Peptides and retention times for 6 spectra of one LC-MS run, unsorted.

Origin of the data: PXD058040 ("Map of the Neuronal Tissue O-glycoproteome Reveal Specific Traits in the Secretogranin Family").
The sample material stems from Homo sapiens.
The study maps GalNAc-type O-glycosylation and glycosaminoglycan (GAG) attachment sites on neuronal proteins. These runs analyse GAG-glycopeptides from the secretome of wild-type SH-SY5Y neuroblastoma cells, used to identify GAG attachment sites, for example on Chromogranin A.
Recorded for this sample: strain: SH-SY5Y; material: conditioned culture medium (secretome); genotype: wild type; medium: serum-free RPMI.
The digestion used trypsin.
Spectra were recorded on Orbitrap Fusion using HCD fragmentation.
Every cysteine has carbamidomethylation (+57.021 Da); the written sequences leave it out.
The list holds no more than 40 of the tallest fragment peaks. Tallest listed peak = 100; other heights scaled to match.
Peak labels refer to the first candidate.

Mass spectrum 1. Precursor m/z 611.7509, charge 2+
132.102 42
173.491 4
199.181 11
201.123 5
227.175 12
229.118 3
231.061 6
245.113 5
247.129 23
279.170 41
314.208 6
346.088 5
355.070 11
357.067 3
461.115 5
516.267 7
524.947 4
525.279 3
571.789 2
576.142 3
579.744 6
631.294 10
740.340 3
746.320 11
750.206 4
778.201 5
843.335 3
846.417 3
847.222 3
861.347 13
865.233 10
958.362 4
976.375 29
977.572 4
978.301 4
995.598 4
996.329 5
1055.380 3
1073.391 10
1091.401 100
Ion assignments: 132.102 (y1), 247.129 (y2), 996.329 (y9), 227.175 (b2), 314.208 (b3), 516.267 (b5), 631.294 (b6), 746.320 (b7), 861.347 (b8), 976.375 (b9), 1091.401 (b10), 229.118 (y2-H2O), 843.335 (b8-H2O), 958.362 (b9-H2O), 1073.391 (b10-H2O), 199.181 (a2), 201.123 (LS internal), 231.061 (DD internal), 346.088 (DDD internal), 461.115 (DDDD internal)
Potential peptides:
1. ILSSDDDDDDI, 99%
Eluted at 27.0 min

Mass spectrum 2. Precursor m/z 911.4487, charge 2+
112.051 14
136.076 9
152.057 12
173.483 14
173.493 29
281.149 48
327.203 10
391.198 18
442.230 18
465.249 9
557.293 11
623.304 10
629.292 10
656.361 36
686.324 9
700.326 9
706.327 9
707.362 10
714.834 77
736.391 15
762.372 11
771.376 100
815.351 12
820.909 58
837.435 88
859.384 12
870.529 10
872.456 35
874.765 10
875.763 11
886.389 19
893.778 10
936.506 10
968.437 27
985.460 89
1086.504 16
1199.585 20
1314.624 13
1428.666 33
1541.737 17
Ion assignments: 281.149 (y2), 623.304 (y6), 736.391 (y7), 837.435 (y8), 936.506 (y9), 629.292 (b6), 700.326 (b7), 815.351 (b8), 886.389 (b9), 985.460 (b10), 1086.504 (b11), 1199.585 (b12), 1314.624 (b13), 1428.666 (b15), 1541.737 (b16), 968.437 (b10-NH3), 327.203 (GGLV internal), 136.076 (Imm-Y)
Potential peptides:
1. AISNNEADAVTLDGGLVY, 99%
Eluted at 42.8 min

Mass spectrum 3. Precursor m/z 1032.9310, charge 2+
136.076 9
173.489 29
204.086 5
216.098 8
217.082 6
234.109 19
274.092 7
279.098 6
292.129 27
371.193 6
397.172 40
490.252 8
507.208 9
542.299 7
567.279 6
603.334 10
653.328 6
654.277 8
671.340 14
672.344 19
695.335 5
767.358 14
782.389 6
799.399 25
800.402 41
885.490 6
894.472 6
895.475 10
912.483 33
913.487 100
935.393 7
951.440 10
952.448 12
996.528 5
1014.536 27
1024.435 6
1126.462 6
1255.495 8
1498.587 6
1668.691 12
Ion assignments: 234.109 (y2), 397.172 (y3), 567.279 (y5), 695.335 (y6), 279.098 (b2), 507.208 (b4), 654.277 (b5), 767.358 (b6), 1126.462 (b9), 1255.495 (b10), 1498.587 (b12), 1668.691 (b14), 216.098 (y2-H2O), 217.082 (y2-NH3), 136.076 (Imm-Y)
Potential peptides:
1. DYLDFLDDEEDQGIYQS, 99%
Eluted at 50.4 min

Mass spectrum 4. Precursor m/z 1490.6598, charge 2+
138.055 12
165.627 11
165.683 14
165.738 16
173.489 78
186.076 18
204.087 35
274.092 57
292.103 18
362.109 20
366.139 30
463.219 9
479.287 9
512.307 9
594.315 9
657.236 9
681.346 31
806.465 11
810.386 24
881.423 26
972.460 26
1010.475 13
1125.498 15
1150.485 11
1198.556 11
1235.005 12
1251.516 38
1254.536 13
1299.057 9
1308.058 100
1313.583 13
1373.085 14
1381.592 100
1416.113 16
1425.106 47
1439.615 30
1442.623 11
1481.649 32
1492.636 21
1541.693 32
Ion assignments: 479.287 (y4), 594.315 (y5), 681.346 (y6), 810.386 (y7), 881.423 (y8), 1010.475 (y9), 1125.498 (y10), 1254.536 (y11), 1439.615 (y13), 1235.005 (y21²⁺), 512.307 (b5), 972.460 (b8), 1198.556 (b10), 1313.583 (b11), 1442.623 (b12), 1541.693 (b13), 1150.485 (b20²⁺), 1251.516 (b22²⁺), 1308.058 (b23²⁺), 1381.592 (b24²⁺), 1425.106 (b25²⁺), 1299.057 (b23-H2O²⁺), 1373.085 (b24-NH3²⁺), 1416.113 (b25-H2O²⁺), 1481.649 (precursor-H2O²⁺), 463.219 (SDIF internal)
Potential peptides:
1. ALVLDCHYPEDEVGQEDEAESDIFSI, 99%
Eluted at 47.3 min

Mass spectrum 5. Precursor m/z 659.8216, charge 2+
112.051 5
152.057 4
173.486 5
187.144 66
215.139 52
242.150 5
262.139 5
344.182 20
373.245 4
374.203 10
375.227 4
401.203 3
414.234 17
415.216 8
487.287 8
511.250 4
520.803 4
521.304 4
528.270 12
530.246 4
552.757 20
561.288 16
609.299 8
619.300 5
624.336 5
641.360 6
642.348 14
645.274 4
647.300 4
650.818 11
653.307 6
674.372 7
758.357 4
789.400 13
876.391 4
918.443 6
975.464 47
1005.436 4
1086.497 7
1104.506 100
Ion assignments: 262.139 (y2), 375.227 (y3), 561.288 (y5), 674.372 (y6), 789.400 (y7), 918.443 (y8), 975.464 (y9), 1104.506 (y10), 552.757 (y10²⁺), 609.299 (y11²⁺), 215.139 (b2), 344.182 (b3), 401.203 (b4), 530.246 (b5), 645.274 (b6), 758.357 (b7), 1086.497 (y10-H2O), 187.144 (a2), 650.818 (precursor-H2O²⁺)
Potential peptides:
1. TLEGEDLGELDK, 99%
Eluted at 27.9 min

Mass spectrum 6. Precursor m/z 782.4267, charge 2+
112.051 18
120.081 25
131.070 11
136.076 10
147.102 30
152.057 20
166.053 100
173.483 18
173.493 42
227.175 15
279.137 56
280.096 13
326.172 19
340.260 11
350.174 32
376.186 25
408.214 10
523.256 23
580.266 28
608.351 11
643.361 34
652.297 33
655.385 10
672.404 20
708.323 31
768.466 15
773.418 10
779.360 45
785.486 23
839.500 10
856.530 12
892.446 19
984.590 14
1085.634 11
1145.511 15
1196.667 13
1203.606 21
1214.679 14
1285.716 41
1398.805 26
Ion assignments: 166.053 (y1), 279.137 (y2), 350.174 (y3), 580.266 (y5), 708.323 (y6), 779.360 (y7), 892.446 (y8), 227.175 (b2), 340.260 (b3), 672.404 (b6), 785.486 (b7), 856.530 (b8), 984.590 (b9), 1085.634 (b10), 1214.679 (b11), 1285.716 (b12), 1398.805 (b13), 655.385 (b6-NH3), 768.466 (b7-NH3), 839.500 (b8-NH3), 1196.667 (b11-H2O), 773.418 (precursor-H2O²⁺), 120.081 (Imm-F)
Potential peptides:
1. ILLANFLAQTEALM[+15.9949], 99%
Eluted at 57.1 min